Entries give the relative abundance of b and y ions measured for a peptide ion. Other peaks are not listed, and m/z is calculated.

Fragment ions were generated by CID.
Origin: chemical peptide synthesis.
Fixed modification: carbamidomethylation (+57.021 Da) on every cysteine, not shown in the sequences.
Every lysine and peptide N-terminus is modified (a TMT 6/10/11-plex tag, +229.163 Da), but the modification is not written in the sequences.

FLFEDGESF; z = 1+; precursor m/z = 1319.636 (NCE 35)
377.239 3 b1
490.323 12 b2
637.391 13 b3
766.434 23 b4
881.461 100 b5
938.482 11 b6
943.404 1 y8
1067.525 64 b7
1154.557 34 b8

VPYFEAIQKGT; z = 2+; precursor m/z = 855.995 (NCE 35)
329.239 29 b1
426.291 1 b2
534.345 7 y3
589.355 4 b3
643.353 1 y9²⁺
662.403 12 y4
691.880 4 y10²⁺
736.423 5 b4
767.955 24 b9²⁺
775.488 10 y5
796.466 18 b10²⁺
846.525 18 y6
865.466 4 b5
936.503 7 b6
975.567 8 y7
1049.587 6 b7
1122.636 8 y8
1177.646 5 b8
1285.699 2 y9
1382.752 100 y10

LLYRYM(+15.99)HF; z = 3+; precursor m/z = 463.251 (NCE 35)
166.086 17 y1
303.145 4 y2
388.255 8 b4²⁺
456.338 8 b2
543.304 38 b6²⁺
611.834 100 b7²⁺